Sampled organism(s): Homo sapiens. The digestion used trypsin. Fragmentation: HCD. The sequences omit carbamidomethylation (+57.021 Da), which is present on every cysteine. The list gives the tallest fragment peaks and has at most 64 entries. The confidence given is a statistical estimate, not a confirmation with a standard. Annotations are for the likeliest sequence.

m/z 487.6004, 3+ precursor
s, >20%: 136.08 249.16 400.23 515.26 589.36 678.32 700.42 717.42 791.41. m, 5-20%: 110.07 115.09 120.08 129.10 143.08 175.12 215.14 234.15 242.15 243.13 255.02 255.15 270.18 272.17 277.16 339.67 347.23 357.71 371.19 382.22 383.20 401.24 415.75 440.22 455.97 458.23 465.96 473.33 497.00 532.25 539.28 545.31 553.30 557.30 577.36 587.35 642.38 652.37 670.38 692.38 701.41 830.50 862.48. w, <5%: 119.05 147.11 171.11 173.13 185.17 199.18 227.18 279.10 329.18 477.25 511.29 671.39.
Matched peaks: 136.08 imm. Y, 171.11 int. LG, 175.12 y1, 215.14 a2, 243.13 b2, 249.16 int. LY-CO, 255.15 y2-NH3, 270.18 int. LGV, 272.17 y2, 277.16 int. LY, 279.10 int. YD, 329.18 int. GTLG, 339.67 y5(2+), 382.22 y3-H2O, 383.20 b4-H2O, 400.23 y3, 515.26 y4, 553.30 b6-H2O, 642.38 a7, 652.37 b7-H2O, 670.38 b7, 678.32 y5, 791.41 y6
Match: IEGTLGVLYDQPR, 98%
Theoretical neutral mass: 1459.7671 Da; Error: +8.4 ppm; Taxon: Homo sapiens